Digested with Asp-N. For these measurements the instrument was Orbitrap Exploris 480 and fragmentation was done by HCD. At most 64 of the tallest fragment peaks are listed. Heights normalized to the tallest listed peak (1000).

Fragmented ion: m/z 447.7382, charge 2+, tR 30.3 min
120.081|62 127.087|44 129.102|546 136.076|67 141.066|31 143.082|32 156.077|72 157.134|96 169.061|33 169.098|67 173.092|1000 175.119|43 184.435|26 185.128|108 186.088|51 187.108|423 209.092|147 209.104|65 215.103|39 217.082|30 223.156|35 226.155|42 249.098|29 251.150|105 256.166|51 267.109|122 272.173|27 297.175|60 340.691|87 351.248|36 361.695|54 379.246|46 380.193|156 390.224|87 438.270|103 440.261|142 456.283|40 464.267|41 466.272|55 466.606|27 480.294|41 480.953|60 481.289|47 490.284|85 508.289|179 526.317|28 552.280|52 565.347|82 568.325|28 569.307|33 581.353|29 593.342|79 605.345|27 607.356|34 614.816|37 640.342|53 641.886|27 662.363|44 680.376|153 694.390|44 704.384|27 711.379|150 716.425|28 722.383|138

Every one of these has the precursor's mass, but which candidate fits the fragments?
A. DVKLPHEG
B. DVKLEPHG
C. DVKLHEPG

The answer is C.

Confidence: near certain
Peak identities: 173.092 [y2]; 187.108 [a2]; 215.103 [b2]; 223.156 [LH-CO internal]; 249.098 [HE-H2O internal]; 251.150 [LH internal]; 267.109 [HE internal]; 297.175 [b5^2]; 340.691 [y6^2]; 361.695 [b6^2]; 379.246 [KLH internal]; 380.193 [LHE internal]; 390.224 [y7^2]; 438.270 [b4-H2O]; 456.283 [b4]; 508.289 [KLHE internal]; 552.280 [y5]; 565.347 [a5]; 593.342 [b5]; 662.363 [y6-H2O]; 680.376 [y6]; 694.390 [a6]; 722.383 [b6]